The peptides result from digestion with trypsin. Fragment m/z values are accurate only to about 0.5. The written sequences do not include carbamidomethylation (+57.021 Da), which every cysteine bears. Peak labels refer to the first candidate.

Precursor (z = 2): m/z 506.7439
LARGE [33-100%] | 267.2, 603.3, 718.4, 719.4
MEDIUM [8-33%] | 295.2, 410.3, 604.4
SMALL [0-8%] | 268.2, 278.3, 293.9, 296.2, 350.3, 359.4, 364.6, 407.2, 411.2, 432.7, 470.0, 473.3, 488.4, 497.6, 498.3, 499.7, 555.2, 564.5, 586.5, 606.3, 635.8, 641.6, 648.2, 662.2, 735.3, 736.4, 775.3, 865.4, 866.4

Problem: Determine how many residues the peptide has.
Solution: Residues: 8.

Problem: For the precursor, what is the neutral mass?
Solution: First m/z − 1.00728, then × 2: 1011.473 Da.

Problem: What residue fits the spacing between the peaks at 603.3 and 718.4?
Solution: Subtraction gives 115.1, which matches the residue mass of aspartate (D) (115.0).

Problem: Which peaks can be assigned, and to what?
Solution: y2 278.3, y3 407.2, y5 603.3, y6 718.4, y7 865.4, b2 295.2, b3 410.3, b6 735.3, b7 866.4, a2 267.2, b3 13C 411.2, y5 13C 604.4, y6 13C 719.4, b6 13C 736.4

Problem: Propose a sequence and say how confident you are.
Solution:
- FFDPVEMK	near certain

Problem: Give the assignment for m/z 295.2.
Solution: The ion b2 accounts for m/z 295.2: the first 2 residues (FF), charge 1+.

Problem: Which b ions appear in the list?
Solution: b2, b3, b6 and b7.